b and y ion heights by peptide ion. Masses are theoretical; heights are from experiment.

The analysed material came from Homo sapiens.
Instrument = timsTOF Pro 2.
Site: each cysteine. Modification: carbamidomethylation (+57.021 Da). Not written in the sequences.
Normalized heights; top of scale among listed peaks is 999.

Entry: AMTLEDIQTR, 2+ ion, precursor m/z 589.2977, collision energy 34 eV
```text
417.217, 830 b4
517.309, 597 y4
632.336, 921 y5
761.379, 818 y6
874.463, 779 y7
975.511, 999 y8
```

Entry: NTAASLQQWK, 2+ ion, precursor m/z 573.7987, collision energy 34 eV
```text
216.098, 999 b2
333.192, 439 y2
445.204, 472 b5
589.309, 459 y4
702.393, 283 y5
789.425, 405 y6
814.405, 331 b8
860.462, 432 y7
931.500, 155 y8
```

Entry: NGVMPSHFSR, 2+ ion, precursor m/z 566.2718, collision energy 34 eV
```text
271.140, 111 b3
402.181, 73 b4
409.219, 72 y3
546.278, 63 y4
633.310, 122 y5
730.363, 999 y6
861.404, 241 y7
960.472, 84 y8
1017.493, 121 y9
```

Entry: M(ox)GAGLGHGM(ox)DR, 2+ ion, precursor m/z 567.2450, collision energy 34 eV
```text
276.101, 922 b3
333.123, 461 b4
446.207, 999 b5
494.203, 855 y4
640.287, 394 b7
688.283, 384 y6
801.367, 442 y7
858.389, 596 y8
986.447, 279 y10
```

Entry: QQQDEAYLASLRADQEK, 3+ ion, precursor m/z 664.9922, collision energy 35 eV
```text
385.183, 568 b3
473.751, 183 y8²⁺
519.241, 467 y4
565.812, 999 y10²⁺
590.278, 394 y5
629.253, 431 b5
647.344, 495 y11²⁺
682.862, 834 y12²⁺
702.349, 431 b12²⁺
746.379, 522 y6
747.383, 586 y13²⁺
804.897, 816 y14²⁺
859.463, 312 y7
863.353, 220 b7
868.926, 101 y15²⁺
946.495, 477 y8
1017.532, 578 y9
1130.616, 82 y10
1293.680, 119 y11
1364.717, 522 y12
```

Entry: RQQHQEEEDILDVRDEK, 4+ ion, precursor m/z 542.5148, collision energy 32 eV
```text
275.646, 490 b4²⁺
276.155, 441 y2
285.167, 450 b2
339.675, 379 b5²⁺
391.182, 219 y3
404.196, 727 b6²⁺
413.226, 308 b3
437.735, 49 y7²⁺
468.718, 468 b7²⁺
494.277, 250 y8²⁺
533.239, 410 b8²⁺
547.283, 165 y4
550.284, 419 b4
551.791, 232 y9²⁺
590.753, 999 b9²⁺
616.312, 441 y10²⁺
646.352, 210 y5
678.343, 161 b5
745.354, 201 y12²⁺
761.350, 321 b12²⁺
761.379, 187 y6
809.384, 170 y13²⁺
874.463, 259 y7
1102.574, 334 y9
1180.498, 120 b9
```

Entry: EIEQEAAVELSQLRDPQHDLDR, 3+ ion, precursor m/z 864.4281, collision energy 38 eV
```text
243.134, 360 b2
372.177, 285 b3
403.230, 290 y3
440.717, 261 y7²⁺
500.235, 378 b4
518.257, 453 y4
576.281, 534 y9²⁺
629.278, 412 b5
632.823, 58 y10²⁺
655.316, 447 y5
696.853, 296 y11²⁺
700.315, 244 b6
740.369, 494 y12²⁺
771.352, 122 b7
783.374, 116 y6
796.911, 726 y13²⁺
861.432, 848 y14²⁺
870.420, 128 b8
880.427, 116 y7
910.966, 999 y15²⁺
946.485, 453 y16²⁺
982.003, 825 y17²⁺
999.463, 331 b9
1046.525, 685 y18²⁺
1110.554, 500 y19²⁺
1112.547, 314 b10
1175.075, 505 y20²⁺
```

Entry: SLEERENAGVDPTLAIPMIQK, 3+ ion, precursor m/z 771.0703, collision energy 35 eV
```text
275.171, 579 y2
388.255, 539 y3
459.209, 619 b4
493.731, 840 b9²⁺
519.296, 745 y4
556.331, 491 y10²⁺
600.778, 999 b11²⁺
615.310, 270 b5
616.349, 507 y5
649.305, 840 b12²⁺
729.433, 516 y6
744.352, 357 b6
756.370, 563 b14²⁺
791.889, 491 b15²⁺
800.470, 619 y7
858.395, 79 b7
913.554, 611 y8
927.001, 824 y17²⁺
929.432, 254 b8
986.454, 389 b9
991.522, 967 y18²⁺
1014.602, 71 y9
1056.044, 460 y19²⁺
1085.522, 706 b10
1111.654, 452 y10
1200.549, 468 b11
1226.681, 111 y11
1398.650, 380 b13
```

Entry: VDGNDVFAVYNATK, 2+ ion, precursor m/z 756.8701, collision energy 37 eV
```text
215.103, 469 b2
272.124, 343 b3
319.198, 611 y3
386.167, 278 b4
433.241, 600 y4
501.194, 717 b5
596.304, 429 y5
600.262, 187 b6
695.372, 257 y6
747.331, 363 b7
766.409, 661 y7
818.368, 252 b8
913.478, 999 y8
917.436, 50 b9
1012.546, 545 y9
1080.500, 182 b10
1127.573, 389 y10
1298.638, 50 y12
1413.664, 252 y13
```

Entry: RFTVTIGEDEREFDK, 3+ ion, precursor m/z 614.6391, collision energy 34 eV
```text
412.201, 525 y6²⁺
504.293, 999 b4
562.746, 435 y9²⁺
605.341, 435 b5
694.352, 58 y5
717.355, 279 b12²⁺
718.425, 331 b6
775.446, 71 b7
790.889, 208 b13²⁺
823.394, 292 y6
848.402, 545 b14²⁺
938.421, 363 y7
1019.516, 804 b9
1124.485, 383 y9
1237.570, 253 y10
```

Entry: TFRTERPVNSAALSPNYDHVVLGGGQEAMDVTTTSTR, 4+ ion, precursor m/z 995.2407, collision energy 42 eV
```text
464.246, 711 y4
666.342, 628 y6
722.389, 649 b13²⁺
765.410, 299 y7
880.437, 999 y8
1010.498, 484 b18²⁺
1011.478, 247 y9
1448.720, 741 b27²⁺
1453.659, 443 y14
1510.680, 474 y15
```